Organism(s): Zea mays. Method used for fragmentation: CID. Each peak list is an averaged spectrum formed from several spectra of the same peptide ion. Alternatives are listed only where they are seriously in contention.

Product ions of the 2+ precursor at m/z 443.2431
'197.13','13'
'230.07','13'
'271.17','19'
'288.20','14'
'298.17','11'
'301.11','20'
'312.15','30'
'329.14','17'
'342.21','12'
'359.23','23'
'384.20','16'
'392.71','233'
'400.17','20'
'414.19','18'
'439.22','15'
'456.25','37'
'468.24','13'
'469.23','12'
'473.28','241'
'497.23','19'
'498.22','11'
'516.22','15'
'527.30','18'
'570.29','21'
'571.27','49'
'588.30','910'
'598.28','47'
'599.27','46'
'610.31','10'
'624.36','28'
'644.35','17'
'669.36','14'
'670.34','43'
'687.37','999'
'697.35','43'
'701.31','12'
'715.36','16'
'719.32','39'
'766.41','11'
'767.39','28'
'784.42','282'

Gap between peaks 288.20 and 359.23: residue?
Between the peaks lies a gap of 71.03, matching alanine (A), for which the residue mass is 71.04.

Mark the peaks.
internal PV (197.13) | internal DN (230.07) | y2-17 (271.17) | y2 (288.20) | b3 (298.17) | internal DNA (301.11) | internal PVD (312.15) | internal VDN (329.14) | y3-17 (342.21) | y3 (359.23) | y7-17^2 (384.20) | y7^2 (392.71) | internal VDNA (400.17) | internal DNAL (414.19) | y4-17 (456.25) | y4 (473.28) | internal PVDNA (497.23) | internal PVDNA+i (498.22) | y5-18 (570.29) | y5-17 (571.27) | y5 (588.30) | internal PVDNAL (610.31) | y6-18 (669.36) | y6-17 (670.34) | y6 (687.37) | y7-18 (766.41) | y7-17 (767.39) | y7 (784.42)

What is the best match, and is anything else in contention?
TPVDNALR - 0.99

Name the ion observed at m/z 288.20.
The signal at m/z 288.20 is annotated y2: the last 2 residues (LR), charge 1+.

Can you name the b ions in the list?
b3.